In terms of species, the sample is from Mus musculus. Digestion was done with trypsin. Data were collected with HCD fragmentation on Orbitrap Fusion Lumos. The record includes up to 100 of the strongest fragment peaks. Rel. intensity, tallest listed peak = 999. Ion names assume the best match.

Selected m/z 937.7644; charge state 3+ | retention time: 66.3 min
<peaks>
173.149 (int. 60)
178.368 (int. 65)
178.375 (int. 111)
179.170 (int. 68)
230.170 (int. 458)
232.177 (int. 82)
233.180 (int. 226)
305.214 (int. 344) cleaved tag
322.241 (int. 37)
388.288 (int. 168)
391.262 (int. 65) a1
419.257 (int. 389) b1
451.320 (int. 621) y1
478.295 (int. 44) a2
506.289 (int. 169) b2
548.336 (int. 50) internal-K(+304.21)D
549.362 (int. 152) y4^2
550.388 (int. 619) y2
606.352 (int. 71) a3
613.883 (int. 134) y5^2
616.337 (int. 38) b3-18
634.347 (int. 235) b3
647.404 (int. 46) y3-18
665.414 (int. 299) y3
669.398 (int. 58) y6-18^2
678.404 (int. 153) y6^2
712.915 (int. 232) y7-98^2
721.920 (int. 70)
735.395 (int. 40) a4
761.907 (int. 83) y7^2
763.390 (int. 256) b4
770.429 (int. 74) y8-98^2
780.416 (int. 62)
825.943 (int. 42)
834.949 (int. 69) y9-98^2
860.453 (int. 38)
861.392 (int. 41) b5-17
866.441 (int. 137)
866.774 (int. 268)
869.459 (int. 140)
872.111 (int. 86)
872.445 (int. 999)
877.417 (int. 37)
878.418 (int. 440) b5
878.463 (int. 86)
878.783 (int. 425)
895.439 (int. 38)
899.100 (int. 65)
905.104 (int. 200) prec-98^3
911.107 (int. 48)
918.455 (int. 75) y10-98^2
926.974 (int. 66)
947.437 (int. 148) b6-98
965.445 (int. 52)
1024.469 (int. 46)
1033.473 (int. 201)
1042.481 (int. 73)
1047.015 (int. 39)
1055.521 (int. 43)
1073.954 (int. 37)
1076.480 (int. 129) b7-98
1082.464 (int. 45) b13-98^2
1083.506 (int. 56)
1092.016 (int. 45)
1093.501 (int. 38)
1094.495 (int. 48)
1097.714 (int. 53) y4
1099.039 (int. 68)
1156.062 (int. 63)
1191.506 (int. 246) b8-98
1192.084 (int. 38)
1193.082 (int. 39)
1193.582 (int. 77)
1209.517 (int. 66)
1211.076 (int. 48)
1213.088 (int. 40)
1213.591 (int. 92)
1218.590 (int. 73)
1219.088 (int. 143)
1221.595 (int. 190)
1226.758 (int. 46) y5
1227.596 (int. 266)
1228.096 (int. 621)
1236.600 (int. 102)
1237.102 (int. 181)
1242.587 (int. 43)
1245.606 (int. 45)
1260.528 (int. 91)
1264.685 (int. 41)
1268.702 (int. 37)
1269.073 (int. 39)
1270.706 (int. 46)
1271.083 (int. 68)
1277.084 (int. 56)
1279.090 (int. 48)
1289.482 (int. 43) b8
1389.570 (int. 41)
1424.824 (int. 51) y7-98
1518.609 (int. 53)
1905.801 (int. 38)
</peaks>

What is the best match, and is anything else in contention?
(+304.21)-NSQEDS(+79.97)EDS(+79.97)EEK(+304.21)DVK(+304.21) (confidence 99%)

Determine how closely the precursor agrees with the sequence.
Calculated m/z 937.7645 implies an error of -0.2 ppm.

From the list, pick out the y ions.
y1, y2, y3, y4, y5, y6 and y7.